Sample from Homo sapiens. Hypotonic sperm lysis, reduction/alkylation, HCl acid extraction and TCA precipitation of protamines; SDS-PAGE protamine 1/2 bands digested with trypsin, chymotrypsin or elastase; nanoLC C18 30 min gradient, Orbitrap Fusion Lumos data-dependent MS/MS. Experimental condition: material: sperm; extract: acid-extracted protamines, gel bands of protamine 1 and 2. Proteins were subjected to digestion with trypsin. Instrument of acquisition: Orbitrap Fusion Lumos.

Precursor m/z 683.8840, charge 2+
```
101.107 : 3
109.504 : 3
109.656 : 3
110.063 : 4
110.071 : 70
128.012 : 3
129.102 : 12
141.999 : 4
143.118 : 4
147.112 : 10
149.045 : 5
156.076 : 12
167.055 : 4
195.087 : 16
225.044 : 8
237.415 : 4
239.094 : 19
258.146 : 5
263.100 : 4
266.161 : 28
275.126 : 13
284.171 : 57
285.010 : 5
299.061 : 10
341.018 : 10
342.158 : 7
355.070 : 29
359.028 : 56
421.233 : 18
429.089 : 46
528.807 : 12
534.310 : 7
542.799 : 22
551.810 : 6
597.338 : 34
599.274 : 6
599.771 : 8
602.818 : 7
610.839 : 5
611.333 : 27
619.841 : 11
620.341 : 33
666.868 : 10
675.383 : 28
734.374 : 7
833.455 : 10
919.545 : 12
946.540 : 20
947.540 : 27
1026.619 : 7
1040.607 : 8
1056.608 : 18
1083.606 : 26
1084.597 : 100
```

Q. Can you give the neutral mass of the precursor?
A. With 1.00728 as the proton mass, (m/z − 1.00728) × 2 = 1365.753 Da.

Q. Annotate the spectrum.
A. 147.112 is y1 | 284.171 is y2 | 421.233 is y3 | 534.310 is y4 | 195.087 is b2 | 342.158 is b3 | 734.374 is b6 | 833.455 is b7 | 946.540 is b8 | 1083.606 is b9 | 610.839 is b10++ | 129.102 is y1-H2O | 266.161 is y2-H2O | 675.383 is precursor-NH3++ | 101.107 is immonium K | 110.071 is immonium H

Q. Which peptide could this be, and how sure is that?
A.
- GHFHRVVIHHK (prob. 0.98)

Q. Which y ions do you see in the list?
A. y1, y2, y3 and y4.

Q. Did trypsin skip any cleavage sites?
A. 1; cleavage was missed after R5.

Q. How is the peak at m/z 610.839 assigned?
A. The ion b10++ accounts for m/z 610.839: the first 10 residues (GHFHRVVIHH), charge 2+.

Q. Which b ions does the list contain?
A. b2, b3, b6, b7, b8, b9 and b10.